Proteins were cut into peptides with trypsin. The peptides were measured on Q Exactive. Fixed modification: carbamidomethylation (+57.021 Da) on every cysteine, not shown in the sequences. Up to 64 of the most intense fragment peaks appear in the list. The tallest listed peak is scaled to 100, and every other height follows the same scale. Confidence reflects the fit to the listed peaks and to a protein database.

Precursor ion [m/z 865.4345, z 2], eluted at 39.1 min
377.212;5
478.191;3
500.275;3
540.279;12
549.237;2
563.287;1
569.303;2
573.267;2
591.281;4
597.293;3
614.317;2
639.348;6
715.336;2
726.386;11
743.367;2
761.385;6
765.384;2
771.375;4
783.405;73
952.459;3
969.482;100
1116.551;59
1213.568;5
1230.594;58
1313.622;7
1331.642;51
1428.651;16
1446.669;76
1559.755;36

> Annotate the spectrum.
377.212 is y3 | 478.191 is DTNF internal | 500.275 is b5 | 540.279 is y4 | 597.293 is b6-NH3 | 614.317 is b6 | 639.348 is y5 | 726.386 is y6 | 761.385 is b7 | 771.375 is y13-H2O++ | 783.405 is y7 | 952.459 is y8-NH3 | 969.482 is y8 | 1116.551 is y9 | 1213.568 is y10-NH3 | 1230.594 is y10 | 1313.622 is y11-H2O | 1331.642 is y11 | 1428.651 is y12-H2O | 1446.669 is y12 | 1559.755 is y13

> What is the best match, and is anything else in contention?
AVLDTNFWGSVYTTR 99%

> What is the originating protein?
11-beta-hydroxysteroid dehydrogenase 1A (HSD1, P0DKC5), residues 152 to 166.

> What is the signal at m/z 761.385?
The peak at m/z 761.385 belongs to b7, i.e. the first 7 residues (AVLDTNF), charge 1+.

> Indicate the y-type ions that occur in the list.
y3, y4, y5, y6, y7, y8, y9, y10, y11, y12 and y13.

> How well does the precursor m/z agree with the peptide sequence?
The mass error is +4.2 ppm, as the calculated m/z is 865.4308.